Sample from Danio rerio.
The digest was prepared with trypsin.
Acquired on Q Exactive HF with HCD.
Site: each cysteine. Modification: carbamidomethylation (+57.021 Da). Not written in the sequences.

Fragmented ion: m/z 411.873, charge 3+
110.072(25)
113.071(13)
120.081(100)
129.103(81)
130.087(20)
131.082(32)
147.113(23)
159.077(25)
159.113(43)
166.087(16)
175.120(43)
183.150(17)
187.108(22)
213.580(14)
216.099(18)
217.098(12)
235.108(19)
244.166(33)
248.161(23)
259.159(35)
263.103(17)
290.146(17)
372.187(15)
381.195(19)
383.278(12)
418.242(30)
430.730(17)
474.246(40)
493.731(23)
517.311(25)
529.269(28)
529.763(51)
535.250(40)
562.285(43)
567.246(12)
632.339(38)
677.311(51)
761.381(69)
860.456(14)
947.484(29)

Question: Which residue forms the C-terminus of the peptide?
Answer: Arginine, written R.

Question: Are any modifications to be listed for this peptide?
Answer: No.

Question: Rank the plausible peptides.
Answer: ASQSVEDVKDR (prob. 99%)

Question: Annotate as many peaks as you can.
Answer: 175.12 -> y1 +R; 290.15 -> y2 +D; 418.24 -> y3 +K; 517.31 -> y4 +V; 259.16 -> y4 2+; 632.34 -> y5 +D; 761.38 -> y6 +E; 381.20 -> y6 2+; 860.46 -> y7 +V; 430.73 -> y7 2+; 947.48 -> y8 +S; 474.25 -> y8 2+; 159.08 -> b2 +AS; 372.19 -> y6-H2O 2+; 529.27 -> y9-H2O 2+; 529.76 -> y9-NH3 2+; 131.08 -> a2; 159.11 -> int. SV-CO; 187.11 -> int. SV; 216.10 -> int. SQ

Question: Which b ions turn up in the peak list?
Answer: b2.

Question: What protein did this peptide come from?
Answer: Apolipoprotein Ea (apoea, Q503V2), residues 174 to 184.

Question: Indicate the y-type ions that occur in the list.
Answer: y1, y2, y3, y4, y5, y6, y7 and y8.